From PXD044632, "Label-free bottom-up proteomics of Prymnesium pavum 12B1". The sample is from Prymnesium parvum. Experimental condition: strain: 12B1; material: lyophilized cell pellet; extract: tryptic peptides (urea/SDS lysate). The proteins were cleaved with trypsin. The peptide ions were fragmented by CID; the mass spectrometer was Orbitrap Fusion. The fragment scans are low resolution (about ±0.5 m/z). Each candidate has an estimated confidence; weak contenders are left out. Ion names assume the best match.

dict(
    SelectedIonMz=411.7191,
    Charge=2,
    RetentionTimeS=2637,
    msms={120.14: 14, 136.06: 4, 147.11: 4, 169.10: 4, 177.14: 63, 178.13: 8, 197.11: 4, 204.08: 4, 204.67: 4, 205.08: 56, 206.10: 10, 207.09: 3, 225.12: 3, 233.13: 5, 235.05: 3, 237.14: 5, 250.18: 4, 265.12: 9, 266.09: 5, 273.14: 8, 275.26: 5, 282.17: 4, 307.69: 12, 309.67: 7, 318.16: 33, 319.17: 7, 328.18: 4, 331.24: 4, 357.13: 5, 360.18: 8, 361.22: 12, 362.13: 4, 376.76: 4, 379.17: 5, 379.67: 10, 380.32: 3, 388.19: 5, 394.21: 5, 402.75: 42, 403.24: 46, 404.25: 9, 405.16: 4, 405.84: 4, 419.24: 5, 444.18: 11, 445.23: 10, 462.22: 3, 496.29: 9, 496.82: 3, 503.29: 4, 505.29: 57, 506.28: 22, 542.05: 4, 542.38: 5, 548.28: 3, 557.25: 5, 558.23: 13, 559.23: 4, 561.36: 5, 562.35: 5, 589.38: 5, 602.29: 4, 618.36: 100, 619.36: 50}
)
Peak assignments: 147.11: y(1)+ +K, 204.08: y(2)+ +G, 275.26: y(3)+ +A, 404.25: y(4)+ +E, 505.29: y(5)+ +T, 618.36: y(6)+ +L, 205.08: b(2)+ +GF, 318.16: b(3)+ +L, 419.24: b(4)+ +T, 548.28: b(5)+ +E, 177.14: a(2)+, 402.75: prec-H2O++, 120.14: Imm-F, 506.28: y(5)+ isotope
Peptide: GFLTEAGK
Confidence: 0.99
Mods: none
Molecular formula: C37H59N9O12
Monoisotopic mass: 821.4283 Da
Mass error: -5.7 ppm
Intensity explained: 53%
Protein match: Acyl-CoA dehydrogenase (AB1Y20_015224, A0AB34JW50)
Residues: 425-432
Species: Prymnesium parvum
Observed mass: 821.424 Da
Residues whose order the peaks leave open: G1-F2